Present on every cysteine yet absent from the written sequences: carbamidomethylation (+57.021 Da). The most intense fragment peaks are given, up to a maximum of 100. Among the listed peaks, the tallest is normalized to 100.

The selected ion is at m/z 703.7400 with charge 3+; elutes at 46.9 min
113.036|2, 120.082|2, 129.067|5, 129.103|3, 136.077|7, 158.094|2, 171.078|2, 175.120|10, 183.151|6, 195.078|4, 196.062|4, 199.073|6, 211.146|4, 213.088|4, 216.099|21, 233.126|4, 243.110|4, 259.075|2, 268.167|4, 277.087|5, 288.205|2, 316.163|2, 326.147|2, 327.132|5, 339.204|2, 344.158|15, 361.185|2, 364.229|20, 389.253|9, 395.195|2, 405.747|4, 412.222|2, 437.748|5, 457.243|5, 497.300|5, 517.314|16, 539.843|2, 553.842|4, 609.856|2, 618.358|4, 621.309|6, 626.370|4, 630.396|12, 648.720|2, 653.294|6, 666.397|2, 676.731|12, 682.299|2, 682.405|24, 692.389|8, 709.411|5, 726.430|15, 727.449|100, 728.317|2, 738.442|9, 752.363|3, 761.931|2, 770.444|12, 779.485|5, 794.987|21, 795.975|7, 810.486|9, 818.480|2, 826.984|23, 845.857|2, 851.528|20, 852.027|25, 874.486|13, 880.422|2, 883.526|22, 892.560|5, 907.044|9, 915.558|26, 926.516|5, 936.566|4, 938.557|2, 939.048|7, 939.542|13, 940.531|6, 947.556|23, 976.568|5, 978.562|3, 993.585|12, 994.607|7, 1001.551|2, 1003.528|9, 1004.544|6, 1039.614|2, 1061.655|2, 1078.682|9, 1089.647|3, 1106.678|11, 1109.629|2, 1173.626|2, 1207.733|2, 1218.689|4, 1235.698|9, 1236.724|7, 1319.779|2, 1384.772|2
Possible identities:
1. TNQLLRPLGIEM(+15.99)PLQTLR (99%)
Molecular formula: C92H161N27O27S; Mass error: +9.7 ppm; Backbone bonds with an ion: 15 of 17; Source protein: Peroxisomal sarcosine oxidase (PIPOX, Q9P0Z9); Location: 206-223; Precursor neutral mass: 2108.198 Da
Ions assigned: y1-17 (158.094), y1 (175.120), internal-PL-28 (183.151), b2-17 (199.073), internal-PL (211.146), b2 (216.099), internal-NQ (243.110), internal-EM(+15.99)-18 (259.075), internal-PLG (268.167), internal-EM(+15.99) (277.087), y2 (288.205), a3 (316.163), b3-18 (326.147), b3-17 (327.132), internal-PLQ (339.204), b3 (344.158), y6(2+) (364.229), y3 (389.253), y7-64(2+) (405.747), y7(2+) (437.748), b4 (457.243), b9(2+) (497.300), y4 (517.314), b10(2+) (553.842), b11-17(2+) (609.856), b11(2+) (618.358), y5 (630.396), precursor-64(3+) (682.405), y12(2+) (692.389), b6-17 (709.411), b6 (726.430), y6 (727.449), y13-64(2+) (738.442), y13-17(2+) (761.931), y13(2+) (770.444), y14-64(2+) (794.987), y7-64 (810.486), y14-17(2+) (818.480), y14(2+) (826.984), y15-64(2+) (851.528), y15-64(2+) 13C (852.027), y7 (874.486), y15(2+) (883.526), y16-64(2+) (915.558), b8 (936.566), y16-18(2+) (938.557), y16-17(2+) (939.048), y16-17(2+) 13C (939.542), y16(2+) (947.556), b9-17 (976.568), b9 (993.585), y8 (1003.528), a10 (1078.682), b10-17 (1089.647), b10 (1106.678), y10 (1173.626), b11-17 (1218.689), y12-64 (1319.779)

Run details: The origin of the sample is Homo sapiens. The fragmentation method was HCD.